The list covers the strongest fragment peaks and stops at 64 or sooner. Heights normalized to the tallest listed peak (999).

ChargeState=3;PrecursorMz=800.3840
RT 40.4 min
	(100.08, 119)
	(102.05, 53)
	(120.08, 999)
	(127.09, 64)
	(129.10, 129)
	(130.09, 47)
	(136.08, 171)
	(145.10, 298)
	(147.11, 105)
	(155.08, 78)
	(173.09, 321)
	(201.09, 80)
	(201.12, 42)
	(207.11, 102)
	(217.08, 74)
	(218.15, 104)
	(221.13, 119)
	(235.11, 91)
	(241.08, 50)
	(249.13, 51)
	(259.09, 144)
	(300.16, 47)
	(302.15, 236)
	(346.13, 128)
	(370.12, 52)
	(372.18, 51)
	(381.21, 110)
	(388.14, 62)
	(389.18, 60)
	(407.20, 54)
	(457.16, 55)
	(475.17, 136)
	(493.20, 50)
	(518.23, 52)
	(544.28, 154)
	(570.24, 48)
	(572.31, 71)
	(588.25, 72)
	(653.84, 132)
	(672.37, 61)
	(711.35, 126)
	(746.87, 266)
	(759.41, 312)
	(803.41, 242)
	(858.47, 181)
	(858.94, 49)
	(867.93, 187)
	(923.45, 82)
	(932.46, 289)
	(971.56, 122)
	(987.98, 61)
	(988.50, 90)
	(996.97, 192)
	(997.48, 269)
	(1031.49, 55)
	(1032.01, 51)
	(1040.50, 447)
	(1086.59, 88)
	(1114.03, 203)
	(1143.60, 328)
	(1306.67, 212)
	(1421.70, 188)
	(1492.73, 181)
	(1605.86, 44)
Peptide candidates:
1. ATFSEEELADYGDLVSKYYAK [almost certain]
Modified residues: none; Elemental formula: C109H159N23O38; Mass error: +3.6 ppm; Share of listed intensity explained: 92%; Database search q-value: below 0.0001; From protein: Polyribonucleotide nucleotidyltransferase (pnp, F0RB86); Stretches of unproven order: A1-T2
Ions assigned:
	(100.08, 119) ?
	(102.05, 53) imm. E
	(120.08, 999) imm. F
	(127.09, 64) ?
	(129.10, 129) y1-H2O+
	(130.09, 47) y1-NH3+
	(136.08, 171) imm. Y
	(145.10, 298) a2+
	(147.11, 105) y1+
	(155.08, 78) b2-H2O+
	(173.09, 321) b2+
	(201.09, 80) ?
	(201.12, 42) y2-NH3+
	(207.11, 102) internal FS-CO
	(217.08, 74) internal SE
	(218.15, 104) y2+
	(221.13, 119) internal TF-CO
	(235.11, 91) internal FS
	(241.08, 50) internal EE-H2O
	(249.13, 51) internal TF
	(259.09, 144) internal EE
	(300.16, 47) internal LAD
	(302.15, 236) b3-H2O+
	(346.13, 128) ?
	(370.12, 52) internal EEE-H2O
	(372.18, 51) internal EEL
	(381.21, 110) y3+
	(388.14, 62) internal EEE
	(389.18, 60) b4-H2O+
	(407.20, 54) b4+
	(457.16, 55) ?
	(475.17, 136) internal SEEE
	(493.20, 50) internal FSEE
	(518.23, 52) b5-H2O+
	(544.28, 154) y4+
	(570.24, 48) ?
	(572.31, 71) y10++
	(588.25, 72) ?
	(653.84, 132) y11++
	(672.37, 61) y5+
	(711.35, 126) y12++
	(746.87, 266) y13++
	(759.41, 312) y6+
	(803.41, 242) y14++
	(858.47, 181) y7+
	(858.94, 49) y15-H2O++
	(867.93, 187) y15++
	(923.45, 82) y16-H2O++
	(932.46, 289) y16++
	(971.56, 122) y8+
	(987.98, 61) y17-H2O++
	(988.50, 90) ?
	(996.97, 192) y17++
	(997.48, 269) y17++ 13C
	(1031.49, 55) y18-H2O++
	(1032.01, 51) ?
	(1040.50, 447) y18++
	(1086.59, 88) y9+
	(1114.03, 203) y19++
	(1143.60, 328) y10+
	(1306.67, 212) y11+
	(1421.70, 188) y12+
	(1492.73, 181) y13+
	(1605.86, 44) ?

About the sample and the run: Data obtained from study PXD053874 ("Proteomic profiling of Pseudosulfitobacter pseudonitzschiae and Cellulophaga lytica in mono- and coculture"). The study's record names Cellulophaga lytica and Pseudosulfitobacter pseudonitzschiae. The study examines how coculture on agar affects the proteomes of the marine bacteria Pseudosulfitobacter pseudonitzschiae SW and Cellulophaga lytica PlyA2, which interact through microbial hitchhiking. Monocultures of each strain and cocultures were grown on rich marine agar, with four biological replicate plates per condition, and analysed by label-free shotgun proteomics. Cells harvested from RMAR agar plates, lysed in SDS/DTT buffer by sonication, digested using protein aggregation capture on microparticles; nano-LC (nLC1000) Orbitrap Exploris 480 data-dependent MS/MS, label-free quantification with MaxQuant. The proteins had been digested by trypsin. The instrument was Orbitrap Exploris 480, and the fragmentation method was HCD.